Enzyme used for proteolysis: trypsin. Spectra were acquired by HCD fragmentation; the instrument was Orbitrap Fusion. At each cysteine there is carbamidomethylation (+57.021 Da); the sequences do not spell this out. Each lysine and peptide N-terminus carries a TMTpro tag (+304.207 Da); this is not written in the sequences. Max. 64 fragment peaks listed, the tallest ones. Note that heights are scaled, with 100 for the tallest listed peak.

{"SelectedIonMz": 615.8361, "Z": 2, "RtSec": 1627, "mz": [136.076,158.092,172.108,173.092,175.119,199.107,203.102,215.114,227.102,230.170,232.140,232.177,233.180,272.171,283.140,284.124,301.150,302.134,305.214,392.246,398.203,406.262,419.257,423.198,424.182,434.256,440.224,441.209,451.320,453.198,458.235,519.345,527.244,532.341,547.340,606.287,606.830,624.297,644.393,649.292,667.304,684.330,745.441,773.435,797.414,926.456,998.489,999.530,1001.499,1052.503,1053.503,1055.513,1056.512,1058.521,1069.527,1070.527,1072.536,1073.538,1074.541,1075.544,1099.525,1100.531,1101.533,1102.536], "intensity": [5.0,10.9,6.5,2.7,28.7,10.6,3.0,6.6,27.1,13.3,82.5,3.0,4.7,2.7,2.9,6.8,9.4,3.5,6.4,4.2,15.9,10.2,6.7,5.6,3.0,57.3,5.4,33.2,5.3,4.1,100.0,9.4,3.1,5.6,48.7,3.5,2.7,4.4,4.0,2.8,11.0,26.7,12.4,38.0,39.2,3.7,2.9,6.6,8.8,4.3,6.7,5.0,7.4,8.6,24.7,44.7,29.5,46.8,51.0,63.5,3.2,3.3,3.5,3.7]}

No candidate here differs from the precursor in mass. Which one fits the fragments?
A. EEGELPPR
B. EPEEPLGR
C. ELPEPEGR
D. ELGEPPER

The answer is C. Ion types: b and y; matched: 4 for A, 5 for B, 10 for C and 5 for D.

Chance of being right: 0.99
Ion assignments: y1 175.119 | y2 232.140 | y4 458.235 | y6 684.330 | y7 797.414 | b1 434.256 | b2 547.340 | b3 644.393 | b4 773.435 | b6 999.530 | y1-NH3 158.092 | y2-NH3 215.114 | y4-H2O 440.224 | y4-NH3 441.209 | y6-NH3 667.304 | a1 406.262 | a2 519.345 | a4 745.441 | parent-H2O++ 606.830 | int. PE-CO 199.107 | int. PE 227.102 | int. PEG 284.124 | int. PEPE 453.198 | cleaved tag 305.214